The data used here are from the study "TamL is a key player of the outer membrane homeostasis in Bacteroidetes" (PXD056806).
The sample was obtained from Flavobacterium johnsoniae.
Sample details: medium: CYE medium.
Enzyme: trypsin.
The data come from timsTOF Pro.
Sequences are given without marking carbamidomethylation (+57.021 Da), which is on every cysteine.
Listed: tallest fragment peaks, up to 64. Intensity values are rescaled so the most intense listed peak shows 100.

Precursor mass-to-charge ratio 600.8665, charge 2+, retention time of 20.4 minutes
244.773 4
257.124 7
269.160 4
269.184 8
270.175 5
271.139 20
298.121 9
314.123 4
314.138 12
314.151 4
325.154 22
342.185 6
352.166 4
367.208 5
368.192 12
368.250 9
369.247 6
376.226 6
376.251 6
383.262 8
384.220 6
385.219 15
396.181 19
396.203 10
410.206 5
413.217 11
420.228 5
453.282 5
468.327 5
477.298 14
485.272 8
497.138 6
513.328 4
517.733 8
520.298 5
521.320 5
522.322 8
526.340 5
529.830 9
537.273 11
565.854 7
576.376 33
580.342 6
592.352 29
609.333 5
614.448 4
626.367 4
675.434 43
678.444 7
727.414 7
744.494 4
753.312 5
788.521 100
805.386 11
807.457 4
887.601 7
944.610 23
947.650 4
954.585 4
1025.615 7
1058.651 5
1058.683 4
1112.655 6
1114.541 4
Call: AANGVIVVTTKK, very high, 99%
Mods: none
Monoisotopic mass: 1199.7238 Da
Error: -4.4 ppm
Matched intensity: 57%
Order not shown by the fragments: T10-K12
What each peak is:
257.124	b3
271.139	internal NGV
314.151	b4
369.247	internal GVIV
376.251	y3
384.220	internal NGVI
385.219	a5
396.181	b5-NH3
413.217	b5
477.298	y4
521.320	y10-NH3²⁺
529.830	y10²⁺
576.376	y5
592.352	parent-NH3²⁺
675.434	y6
788.521	y7
807.457	b9-H2O
887.601	y8
944.610	y9
1058.651	y10
1112.655	y11-NH3